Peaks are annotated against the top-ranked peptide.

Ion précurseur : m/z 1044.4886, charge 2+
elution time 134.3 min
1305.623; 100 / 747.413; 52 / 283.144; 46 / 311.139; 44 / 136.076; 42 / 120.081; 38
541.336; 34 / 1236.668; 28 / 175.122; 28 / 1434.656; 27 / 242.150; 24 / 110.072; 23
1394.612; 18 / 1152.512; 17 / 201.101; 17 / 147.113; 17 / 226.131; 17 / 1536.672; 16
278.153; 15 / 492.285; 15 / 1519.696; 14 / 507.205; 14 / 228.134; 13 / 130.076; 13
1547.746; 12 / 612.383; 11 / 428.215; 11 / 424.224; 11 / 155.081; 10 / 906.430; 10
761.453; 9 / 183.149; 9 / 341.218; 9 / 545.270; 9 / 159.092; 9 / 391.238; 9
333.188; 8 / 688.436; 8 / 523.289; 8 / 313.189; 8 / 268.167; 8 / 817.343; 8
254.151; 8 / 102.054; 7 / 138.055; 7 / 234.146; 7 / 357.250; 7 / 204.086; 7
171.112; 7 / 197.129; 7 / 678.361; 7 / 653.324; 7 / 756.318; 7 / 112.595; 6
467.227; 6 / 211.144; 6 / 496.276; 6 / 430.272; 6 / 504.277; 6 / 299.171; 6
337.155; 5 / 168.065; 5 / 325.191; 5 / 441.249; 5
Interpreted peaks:
y1 +K	147.113
y2 +M	278.153
y3 +L	391.238
y4 +T	492.285
y5 +W	678.361
y9	1152.512
y11 +NQ	1394.612
y13 +AA	1536.672
b2 +YF	311.139
b3 +L	424.224
a2	283.144
internal LQA	313.189
immonium F	120.081
immonium Y	136.076
immonium W	159.092
Peptide: YFLQAANQMDNNWTLMK (almost certain)
PTMs: none
Monoisotopic mass: 2086.9605 Da
Precursor mass error: +1.0 ppm
Intensity explained: 32%
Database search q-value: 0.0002
Species: Gallus gallus
Neutral mass: 2086.963 Da

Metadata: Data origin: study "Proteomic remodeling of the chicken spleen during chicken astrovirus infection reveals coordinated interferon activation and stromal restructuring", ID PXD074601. Sample: Gallus gallus. Recorded for this sample: strain: specific-pathogen-free White Leghorn; material: spleen; time: 4 days post-infection. The digestion used trypsin. These spectra were measured on Q Exactive.